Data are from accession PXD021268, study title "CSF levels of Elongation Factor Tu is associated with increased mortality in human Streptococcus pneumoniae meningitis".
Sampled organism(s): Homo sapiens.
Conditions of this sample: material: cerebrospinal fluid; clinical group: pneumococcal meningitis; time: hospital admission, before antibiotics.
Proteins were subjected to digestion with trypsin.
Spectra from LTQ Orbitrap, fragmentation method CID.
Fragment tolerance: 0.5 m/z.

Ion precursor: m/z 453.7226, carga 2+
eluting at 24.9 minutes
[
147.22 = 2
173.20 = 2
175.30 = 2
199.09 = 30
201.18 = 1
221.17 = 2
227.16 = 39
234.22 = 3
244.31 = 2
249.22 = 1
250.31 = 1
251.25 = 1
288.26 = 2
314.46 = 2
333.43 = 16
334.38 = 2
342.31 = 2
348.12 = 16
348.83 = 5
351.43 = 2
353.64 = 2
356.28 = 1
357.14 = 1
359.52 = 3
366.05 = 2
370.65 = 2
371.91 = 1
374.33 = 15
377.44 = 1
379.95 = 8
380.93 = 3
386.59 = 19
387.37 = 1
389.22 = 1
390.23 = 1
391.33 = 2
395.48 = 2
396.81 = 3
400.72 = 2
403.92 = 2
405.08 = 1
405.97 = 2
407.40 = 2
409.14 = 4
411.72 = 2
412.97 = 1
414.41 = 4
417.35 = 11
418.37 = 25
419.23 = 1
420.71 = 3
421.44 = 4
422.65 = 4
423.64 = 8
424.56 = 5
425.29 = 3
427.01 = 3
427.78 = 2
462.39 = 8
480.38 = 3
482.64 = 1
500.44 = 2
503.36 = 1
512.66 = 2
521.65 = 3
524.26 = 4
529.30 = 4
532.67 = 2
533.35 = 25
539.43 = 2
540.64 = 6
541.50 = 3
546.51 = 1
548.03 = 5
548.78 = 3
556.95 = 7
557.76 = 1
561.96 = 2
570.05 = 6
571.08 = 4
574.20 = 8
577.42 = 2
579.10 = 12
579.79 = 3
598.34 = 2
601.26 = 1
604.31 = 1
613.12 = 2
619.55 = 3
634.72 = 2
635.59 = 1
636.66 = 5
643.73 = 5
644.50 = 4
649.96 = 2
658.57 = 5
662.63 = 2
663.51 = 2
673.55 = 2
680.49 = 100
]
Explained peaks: 333.43 is y2; 462.39 is y3; 533.35 is y4; 680.49 is y5; 227.16 is b2; 374.33 is b3; 199.09 is a2; 417.35 is a4
Candidate: LLM[Oxidation]AEE[Carbamidomethyl]K (toss-up, 45%) or LIM[Oxidation]AEE[Carbamidomethyl]K (toss-up, 45%)
Mass alone cannot separate the I and L versions.
Precursor neutral mass: 905.431 Da